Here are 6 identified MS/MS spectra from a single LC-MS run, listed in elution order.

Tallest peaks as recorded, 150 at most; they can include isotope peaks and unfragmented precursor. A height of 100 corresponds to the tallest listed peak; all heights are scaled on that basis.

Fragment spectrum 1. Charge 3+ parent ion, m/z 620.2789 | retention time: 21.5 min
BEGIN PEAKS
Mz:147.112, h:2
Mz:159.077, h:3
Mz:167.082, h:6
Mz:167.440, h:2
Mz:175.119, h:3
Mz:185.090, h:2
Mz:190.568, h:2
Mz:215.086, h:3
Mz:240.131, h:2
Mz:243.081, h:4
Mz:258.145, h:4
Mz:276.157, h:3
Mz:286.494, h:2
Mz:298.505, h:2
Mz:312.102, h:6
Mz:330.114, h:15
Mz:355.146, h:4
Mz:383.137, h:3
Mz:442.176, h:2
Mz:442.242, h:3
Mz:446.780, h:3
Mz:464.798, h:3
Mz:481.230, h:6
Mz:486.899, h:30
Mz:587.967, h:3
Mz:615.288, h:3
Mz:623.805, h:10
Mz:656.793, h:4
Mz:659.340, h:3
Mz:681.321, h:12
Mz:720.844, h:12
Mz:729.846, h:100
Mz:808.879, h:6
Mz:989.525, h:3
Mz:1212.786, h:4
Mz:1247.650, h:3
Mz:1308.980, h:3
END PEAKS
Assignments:
y1 +K: 147.112
y2 +E: 276.157
y10²⁺: 623.805
y11²⁺ +D: 681.321
y12²⁺ +P: 729.846
y14²⁺ +SA: 808.879
b2 +(pyro)-QM: 243.081
b3 +S: 330.114
y2-H2O: 258.145
y10-NH3²⁺: 615.288
y12-H2O²⁺: 720.844
b3-H2O: 312.102
b4-H2O: 383.137
a2: 215.086
SA internal: 159.077
Candidates:
#1 (pyro)-QMSAPDQEAERNDKEK - 90%

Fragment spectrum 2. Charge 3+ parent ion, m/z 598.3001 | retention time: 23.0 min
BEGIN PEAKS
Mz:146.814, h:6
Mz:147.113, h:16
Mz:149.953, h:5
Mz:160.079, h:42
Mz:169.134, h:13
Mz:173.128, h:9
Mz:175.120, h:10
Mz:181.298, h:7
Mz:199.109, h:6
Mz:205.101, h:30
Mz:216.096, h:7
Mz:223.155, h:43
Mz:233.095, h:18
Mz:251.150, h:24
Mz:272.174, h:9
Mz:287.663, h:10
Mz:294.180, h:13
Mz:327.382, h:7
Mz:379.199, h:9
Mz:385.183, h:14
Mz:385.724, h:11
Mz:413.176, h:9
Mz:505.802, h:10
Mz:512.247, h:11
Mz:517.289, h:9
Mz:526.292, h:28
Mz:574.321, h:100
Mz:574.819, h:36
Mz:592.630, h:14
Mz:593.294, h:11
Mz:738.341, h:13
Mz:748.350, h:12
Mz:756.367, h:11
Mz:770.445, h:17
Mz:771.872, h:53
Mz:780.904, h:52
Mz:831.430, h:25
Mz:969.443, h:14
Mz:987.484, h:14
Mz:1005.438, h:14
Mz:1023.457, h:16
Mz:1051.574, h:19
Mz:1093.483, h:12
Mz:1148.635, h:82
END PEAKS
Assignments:
y1 +K: 147.113
y5: 574.321
y5²⁺: 287.663
y7 +PV: 770.445
y7²⁺: 385.724
y10 +PPS: 1051.574
y10²⁺: 526.292
y11 +P: 1148.635
y15²⁺: 780.904
y16²⁺ +T: 831.430
b2 +MT: 233.095
b10: 1023.457
y10-H2O²⁺: 517.289
b10-H2O: 1005.438
a2: 205.101
precursor-NH3³⁺: 592.630
PT internal: 199.109
PVP internal: 294.180
PPPS internal: 379.199
TSSH internal: 413.176
Candidates:
#1 MTTSSHPPPSPVPTTQK - 90%

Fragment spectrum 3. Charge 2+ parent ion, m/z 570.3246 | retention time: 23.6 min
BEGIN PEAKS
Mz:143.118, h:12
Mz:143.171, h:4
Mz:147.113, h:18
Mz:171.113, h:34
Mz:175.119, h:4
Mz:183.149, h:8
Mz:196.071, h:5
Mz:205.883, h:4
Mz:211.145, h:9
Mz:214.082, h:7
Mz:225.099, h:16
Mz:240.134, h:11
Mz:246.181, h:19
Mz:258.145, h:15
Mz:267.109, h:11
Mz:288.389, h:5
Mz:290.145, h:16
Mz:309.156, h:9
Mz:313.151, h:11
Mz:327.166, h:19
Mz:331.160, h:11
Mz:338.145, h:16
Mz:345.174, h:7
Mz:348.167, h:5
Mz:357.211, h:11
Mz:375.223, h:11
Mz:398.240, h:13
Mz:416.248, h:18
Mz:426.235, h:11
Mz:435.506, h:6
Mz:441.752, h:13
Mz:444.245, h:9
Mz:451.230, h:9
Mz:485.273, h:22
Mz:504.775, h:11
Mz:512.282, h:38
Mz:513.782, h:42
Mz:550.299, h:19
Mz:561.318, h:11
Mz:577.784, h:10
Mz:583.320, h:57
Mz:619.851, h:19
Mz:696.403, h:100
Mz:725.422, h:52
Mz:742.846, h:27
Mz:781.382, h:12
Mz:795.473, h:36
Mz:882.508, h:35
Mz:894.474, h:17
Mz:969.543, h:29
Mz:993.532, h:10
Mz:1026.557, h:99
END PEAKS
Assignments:
y1 +K: 147.113
y2 +V: 246.181
y3 +E: 375.223
y4 +H: 512.282
y5 +A: 583.320
y6 +I: 696.403
y7 +V: 795.473
y7²⁺: 398.240
y8 +S: 882.508
y8²⁺: 441.752
y9 +S: 969.543
y9²⁺: 485.273
y10 +G: 1026.557
y10²⁺: 513.782
b2 +IG: 171.113
b3 +S: 258.145
b4 +S: 345.174
b5 +V: 444.245
b9: 894.474
b10 +V: 993.532
y3-H2O: 357.211
y10-H2O²⁺: 504.775
b3-H2O: 240.134
b4-H2O: 327.166
b5-H2O: 426.235
a2: 143.118
a5: 416.248
precursor-H2O²⁺: 561.318
HE internal: 267.109
GSSV internal: 331.160
AHE internal: 338.145
IAHE internal: 451.230
Candidates:
#1 IGSSVIAHEVK - 99%

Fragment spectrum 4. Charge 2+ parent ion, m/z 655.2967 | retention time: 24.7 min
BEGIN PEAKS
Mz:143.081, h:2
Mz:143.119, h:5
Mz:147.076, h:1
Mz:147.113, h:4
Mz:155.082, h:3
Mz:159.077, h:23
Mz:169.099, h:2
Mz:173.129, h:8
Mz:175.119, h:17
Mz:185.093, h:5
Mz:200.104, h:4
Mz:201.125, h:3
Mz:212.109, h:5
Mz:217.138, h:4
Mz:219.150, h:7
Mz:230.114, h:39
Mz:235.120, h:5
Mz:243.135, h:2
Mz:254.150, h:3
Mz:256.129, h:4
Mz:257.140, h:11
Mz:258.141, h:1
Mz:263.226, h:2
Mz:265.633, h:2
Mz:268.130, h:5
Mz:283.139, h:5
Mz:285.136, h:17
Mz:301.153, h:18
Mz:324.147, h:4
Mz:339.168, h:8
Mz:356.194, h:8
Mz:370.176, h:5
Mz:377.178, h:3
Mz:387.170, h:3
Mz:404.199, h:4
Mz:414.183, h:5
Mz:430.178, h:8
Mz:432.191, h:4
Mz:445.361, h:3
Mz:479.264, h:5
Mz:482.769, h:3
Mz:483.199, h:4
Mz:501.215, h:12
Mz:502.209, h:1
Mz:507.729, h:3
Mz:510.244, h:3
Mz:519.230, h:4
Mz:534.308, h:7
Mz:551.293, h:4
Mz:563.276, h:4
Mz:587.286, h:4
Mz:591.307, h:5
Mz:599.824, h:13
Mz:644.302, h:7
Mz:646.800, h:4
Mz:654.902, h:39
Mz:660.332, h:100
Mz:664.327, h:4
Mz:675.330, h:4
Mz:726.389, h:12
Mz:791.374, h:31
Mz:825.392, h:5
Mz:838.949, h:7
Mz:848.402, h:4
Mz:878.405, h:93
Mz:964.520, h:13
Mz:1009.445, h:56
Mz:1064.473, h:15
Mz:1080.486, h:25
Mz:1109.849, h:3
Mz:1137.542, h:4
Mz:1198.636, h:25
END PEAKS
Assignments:
y1 +R: 175.119
y3 +SD: 377.178
y5 +VS: 563.276
y6 +P: 660.332
y7 +M: 791.374
y8 +S: 878.405
y9 +M: 1009.445
y10 +A: 1080.486
b2 +TG: 159.077
b3 +A: 230.114
b4 +A: 301.153
b5 +M: 432.191
b6 +S: 519.230
b4-H2O: 283.139
b5-H2O: 414.183
b6-H2O: 501.215
a5: 404.199
AA internal: 143.081
GAA internal: 200.104
Candidates:
#1 TGAAMSMPVSSDR - 99%

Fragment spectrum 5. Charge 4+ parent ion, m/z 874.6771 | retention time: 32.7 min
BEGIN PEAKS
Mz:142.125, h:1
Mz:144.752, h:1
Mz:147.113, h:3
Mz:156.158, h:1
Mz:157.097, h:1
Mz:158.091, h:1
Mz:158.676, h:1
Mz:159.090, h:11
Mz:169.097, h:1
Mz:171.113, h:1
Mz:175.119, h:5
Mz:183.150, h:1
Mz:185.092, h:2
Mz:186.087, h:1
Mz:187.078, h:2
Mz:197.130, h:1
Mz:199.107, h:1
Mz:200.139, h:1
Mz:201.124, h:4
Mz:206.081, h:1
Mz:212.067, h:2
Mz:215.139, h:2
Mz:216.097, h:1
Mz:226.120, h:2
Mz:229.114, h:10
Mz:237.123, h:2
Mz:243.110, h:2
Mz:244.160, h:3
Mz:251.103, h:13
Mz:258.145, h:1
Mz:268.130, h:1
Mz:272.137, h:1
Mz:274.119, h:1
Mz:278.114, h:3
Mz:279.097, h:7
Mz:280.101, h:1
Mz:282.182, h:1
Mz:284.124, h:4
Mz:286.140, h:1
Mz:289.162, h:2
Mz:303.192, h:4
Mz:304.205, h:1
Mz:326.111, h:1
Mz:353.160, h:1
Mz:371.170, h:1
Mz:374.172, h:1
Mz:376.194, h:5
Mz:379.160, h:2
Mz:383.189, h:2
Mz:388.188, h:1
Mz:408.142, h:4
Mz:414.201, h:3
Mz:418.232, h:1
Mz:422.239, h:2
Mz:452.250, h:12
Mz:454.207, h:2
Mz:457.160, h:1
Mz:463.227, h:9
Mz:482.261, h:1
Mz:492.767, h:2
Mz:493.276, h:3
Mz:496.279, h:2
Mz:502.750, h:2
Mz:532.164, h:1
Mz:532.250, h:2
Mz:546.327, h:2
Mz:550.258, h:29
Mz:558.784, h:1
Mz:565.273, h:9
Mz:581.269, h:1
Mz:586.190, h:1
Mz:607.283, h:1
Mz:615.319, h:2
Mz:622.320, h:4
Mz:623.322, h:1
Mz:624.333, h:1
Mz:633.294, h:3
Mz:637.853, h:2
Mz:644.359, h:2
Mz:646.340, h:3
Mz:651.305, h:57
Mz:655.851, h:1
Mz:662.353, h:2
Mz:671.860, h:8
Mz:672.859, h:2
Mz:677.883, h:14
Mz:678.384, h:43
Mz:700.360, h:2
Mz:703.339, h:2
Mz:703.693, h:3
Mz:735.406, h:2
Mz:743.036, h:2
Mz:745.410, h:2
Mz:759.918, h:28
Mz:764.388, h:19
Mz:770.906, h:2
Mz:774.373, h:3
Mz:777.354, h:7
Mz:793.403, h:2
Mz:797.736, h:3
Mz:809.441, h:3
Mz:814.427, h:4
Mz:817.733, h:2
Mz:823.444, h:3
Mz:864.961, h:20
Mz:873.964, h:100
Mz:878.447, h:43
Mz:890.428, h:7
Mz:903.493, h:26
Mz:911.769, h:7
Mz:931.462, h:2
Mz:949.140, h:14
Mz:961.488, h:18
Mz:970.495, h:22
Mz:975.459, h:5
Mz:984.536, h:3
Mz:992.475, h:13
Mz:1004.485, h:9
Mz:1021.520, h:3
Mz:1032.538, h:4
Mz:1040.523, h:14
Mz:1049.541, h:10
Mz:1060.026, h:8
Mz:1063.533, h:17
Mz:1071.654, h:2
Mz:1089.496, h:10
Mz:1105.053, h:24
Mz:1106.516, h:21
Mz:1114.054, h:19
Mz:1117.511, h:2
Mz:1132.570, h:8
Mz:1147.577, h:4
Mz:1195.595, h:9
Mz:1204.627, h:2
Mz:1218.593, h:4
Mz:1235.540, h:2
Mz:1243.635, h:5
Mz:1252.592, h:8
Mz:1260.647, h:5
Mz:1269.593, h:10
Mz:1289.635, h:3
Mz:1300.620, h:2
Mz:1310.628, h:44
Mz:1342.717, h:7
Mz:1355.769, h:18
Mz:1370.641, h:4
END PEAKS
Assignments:
y1 +R: 175.119
y2 +N: 289.162
y3 +S: 376.194
y4 +S: 463.227
y5 +S: 550.258
y6 +T: 651.305
y7 +L: 764.388
y8 +N: 878.447
y9 +N: 992.475
y10 +N: 1106.516
y11 +Y: 1269.593
y12 +T: 1370.641
b5: 565.273
b7 +PD: 777.354
b8 +I: 890.428
b9 +N: 1004.485
b9²⁺: 502.750
b10 +K: 1132.570
b11²⁺ +P: 615.319
b12 +L: 1342.717
b12²⁺: 671.860
b14²⁺ +PT: 770.906
b15²⁺ +S: 814.427
b18²⁺ +QPS: 970.495
b19²⁺ +W: 1063.533
b20²⁺ +T: 1114.054
b20³⁺: 743.036
b21²⁺ +Y: 1195.595
b22²⁺ +N: 1252.592
b25³⁺ +NNL: 949.140
y1-NH3: 158.091
y2-NH3: 272.137
y5-H2O: 532.250
y6-H2O: 633.294
y9-NH3: 975.459
y10-NH3: 1089.496
b18-H2O²⁺: 961.488
b20-H2O²⁺: 1105.053
b23-H2O²⁺: 1300.620
PS-CO internal: 157.097
PT-CO internal: 171.113
PS internal: 185.092
LT-H2O internal: 197.130
PT internal: 199.107
LT internal: 215.139
SQ internal: 216.097
QP internal: 226.120
SY internal: 251.103
PTS-H2O internal: 268.130
SW internal: 274.119
YN internal: 278.114
PTS internal: 286.140
PSW-H2O internal: 353.160
PSW internal: 371.170
TYN internal: 379.160
PTSQ internal: 414.201
PLPTS internal: 496.279
PLPTSQ internal: 624.333
imm W: 159.090
Candidates:
#1 ASYSRPDINKPLPTSQPSWTYNNNLTSSSNR - 99%

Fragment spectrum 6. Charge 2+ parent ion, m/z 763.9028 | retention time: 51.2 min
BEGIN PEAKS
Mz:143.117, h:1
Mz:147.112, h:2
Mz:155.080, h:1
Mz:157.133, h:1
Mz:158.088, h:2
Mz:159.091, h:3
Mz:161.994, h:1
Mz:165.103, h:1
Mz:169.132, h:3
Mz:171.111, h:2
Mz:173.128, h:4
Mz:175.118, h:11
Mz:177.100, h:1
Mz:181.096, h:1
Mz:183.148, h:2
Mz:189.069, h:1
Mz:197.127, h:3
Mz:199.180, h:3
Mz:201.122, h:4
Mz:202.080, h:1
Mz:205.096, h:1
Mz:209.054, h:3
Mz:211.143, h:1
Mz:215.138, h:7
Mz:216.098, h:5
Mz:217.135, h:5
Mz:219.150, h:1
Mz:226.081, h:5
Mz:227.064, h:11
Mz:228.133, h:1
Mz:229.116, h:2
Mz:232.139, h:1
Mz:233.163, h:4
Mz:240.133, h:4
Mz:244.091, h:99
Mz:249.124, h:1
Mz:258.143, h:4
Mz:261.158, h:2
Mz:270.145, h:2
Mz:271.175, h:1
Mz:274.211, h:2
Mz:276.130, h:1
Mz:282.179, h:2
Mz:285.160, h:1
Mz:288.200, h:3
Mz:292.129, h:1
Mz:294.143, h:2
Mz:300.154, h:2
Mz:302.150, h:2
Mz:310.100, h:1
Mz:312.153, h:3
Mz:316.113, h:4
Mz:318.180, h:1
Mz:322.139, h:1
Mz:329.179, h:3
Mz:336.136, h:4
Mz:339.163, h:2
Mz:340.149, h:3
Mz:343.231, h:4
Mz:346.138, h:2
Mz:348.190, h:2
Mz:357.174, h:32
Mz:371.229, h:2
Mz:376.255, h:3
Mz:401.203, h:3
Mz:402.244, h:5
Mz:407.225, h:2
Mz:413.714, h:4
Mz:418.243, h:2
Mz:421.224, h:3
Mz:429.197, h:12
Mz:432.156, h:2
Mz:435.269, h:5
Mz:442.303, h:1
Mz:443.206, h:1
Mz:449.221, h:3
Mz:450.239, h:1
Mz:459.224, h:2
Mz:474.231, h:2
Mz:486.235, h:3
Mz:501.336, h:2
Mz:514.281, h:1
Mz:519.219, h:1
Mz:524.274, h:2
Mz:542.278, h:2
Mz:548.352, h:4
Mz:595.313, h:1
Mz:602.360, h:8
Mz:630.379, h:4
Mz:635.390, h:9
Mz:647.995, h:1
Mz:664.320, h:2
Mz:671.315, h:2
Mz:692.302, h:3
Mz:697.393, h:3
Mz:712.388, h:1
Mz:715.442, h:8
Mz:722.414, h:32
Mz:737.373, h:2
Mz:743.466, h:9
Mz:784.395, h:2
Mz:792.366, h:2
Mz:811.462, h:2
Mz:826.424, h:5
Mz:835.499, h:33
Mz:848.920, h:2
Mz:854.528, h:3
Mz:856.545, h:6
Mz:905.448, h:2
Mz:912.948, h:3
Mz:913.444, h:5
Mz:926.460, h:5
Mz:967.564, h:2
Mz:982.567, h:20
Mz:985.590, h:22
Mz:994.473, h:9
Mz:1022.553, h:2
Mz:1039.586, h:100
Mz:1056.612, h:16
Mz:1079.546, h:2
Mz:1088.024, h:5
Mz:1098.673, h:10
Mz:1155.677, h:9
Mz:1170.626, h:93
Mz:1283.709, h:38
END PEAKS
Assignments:
y1 +R: 175.118
y2 +L: 288.200
y3 +F: 435.269
y4 +I: 548.352
y6 +SS: 722.414
y7 +I: 835.499
y8 +F: 982.567
y9 +G: 1039.586
y10 +M: 1170.626
y11 +I: 1283.709
b2 +DQ: 244.091
b3 +I: 357.174
b6 +MGF: 692.302
y2-NH3: 271.175
y3-NH3: 418.243
y9-NH3: 1022.553
b2-H2O: 226.081
b2-NH3: 227.064
b3-H2O: 339.163
b3-NH3: 340.149
a2: 216.098
a3: 329.179
IS-CO internal: 173.128
GF-CO internal: 177.100
MG internal: 189.069
IS internal: 201.122
GF internal: 205.096
FI-CO internal: 233.163
FI internal: 261.158
IMG internal: 302.150
GFI internal: 318.180
MGF internal: 336.136
FIS internal: 348.190
IMGF internal: 449.221
Candidates:
#1 DQIMGFISSIFLR - 99%

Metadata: The sample was sourced from Arabidopsis thaliana. Conditions of this sample: strain: PSB-D; material: cell suspension culture. enzyme=trypsin. Source instrument: Q Exactive.